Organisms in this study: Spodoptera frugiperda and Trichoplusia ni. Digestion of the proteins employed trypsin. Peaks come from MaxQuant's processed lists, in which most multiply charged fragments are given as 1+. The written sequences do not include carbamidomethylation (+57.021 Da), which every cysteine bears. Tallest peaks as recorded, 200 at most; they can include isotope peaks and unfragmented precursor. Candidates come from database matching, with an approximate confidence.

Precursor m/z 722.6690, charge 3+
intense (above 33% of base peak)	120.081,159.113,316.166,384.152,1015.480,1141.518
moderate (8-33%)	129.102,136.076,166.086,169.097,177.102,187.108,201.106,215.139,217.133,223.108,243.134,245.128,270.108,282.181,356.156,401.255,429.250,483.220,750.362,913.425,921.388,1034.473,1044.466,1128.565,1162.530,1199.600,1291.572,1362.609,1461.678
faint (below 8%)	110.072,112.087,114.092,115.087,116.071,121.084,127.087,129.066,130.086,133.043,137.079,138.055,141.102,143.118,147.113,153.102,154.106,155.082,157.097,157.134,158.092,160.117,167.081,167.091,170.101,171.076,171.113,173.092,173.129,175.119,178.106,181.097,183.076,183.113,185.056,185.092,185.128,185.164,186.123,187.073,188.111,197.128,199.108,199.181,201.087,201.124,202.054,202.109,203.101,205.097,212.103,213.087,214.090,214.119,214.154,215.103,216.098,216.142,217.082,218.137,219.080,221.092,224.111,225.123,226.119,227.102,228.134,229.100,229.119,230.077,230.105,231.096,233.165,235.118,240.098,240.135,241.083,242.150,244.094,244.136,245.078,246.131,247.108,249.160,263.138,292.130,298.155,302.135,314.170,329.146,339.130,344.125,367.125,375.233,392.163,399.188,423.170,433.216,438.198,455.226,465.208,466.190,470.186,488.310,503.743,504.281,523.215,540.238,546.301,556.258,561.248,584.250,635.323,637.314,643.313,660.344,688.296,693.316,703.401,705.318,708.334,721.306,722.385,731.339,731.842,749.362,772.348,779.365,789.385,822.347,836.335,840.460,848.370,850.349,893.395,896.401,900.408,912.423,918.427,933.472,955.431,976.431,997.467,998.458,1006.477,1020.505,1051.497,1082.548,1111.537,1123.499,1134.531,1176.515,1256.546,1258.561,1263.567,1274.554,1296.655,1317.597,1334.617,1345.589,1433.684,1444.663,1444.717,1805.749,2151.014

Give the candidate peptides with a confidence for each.
1) SVEMHHEALQEAVPGDNVGF - secure

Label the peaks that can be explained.
y1 166.086; y2 223.108; y7 705.318; b2 187.108; b5 584.250; b7 850.349; b8 921.388; b9 1034.473; b10 1162.530; b11 1291.572; b12 1362.609; b13 1461.678; b13(2+) 731.339; y2-H2O 205.097; y7-NH3 688.296; b2-H2O 169.097; b11-NH3 1274.554; b12-NH3 1345.589; b13-NH3 1444.663; a2 159.113; a5 556.258; a8 893.395; a9 1006.477; a10 1134.531; a12 1334.617; a13 1433.684; internal PGD 270.108; internal EAL 314.170; internal QEA 329.146; internal PGDN 384.152; internal PGDNV 483.220; internal PGDNVG 540.238; Imm-H 110.072; Imm-F 120.081; Imm-F 13C 121.084; a2 13C 160.117; y1 13C 167.091; b2-H2O 13C 170.101; b2 13C 188.111; y2 13C 224.111; b13(2+) 13C 731.842

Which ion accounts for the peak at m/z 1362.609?
m/z 1362.609 corresponds to b12, i.e. the first 12 residues (SVEMHHEALQEA), charge 1+.

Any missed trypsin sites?
No missed sites.

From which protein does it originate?
Elongation factor 1-alpha (Q26487, Spodoptera frugiperda), residues 277 to 296; the same sequence is also encoded elsewhere (other genes: 4).

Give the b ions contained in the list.
b2, b5, b7, b8, b9, b10, b11, b12 and b13.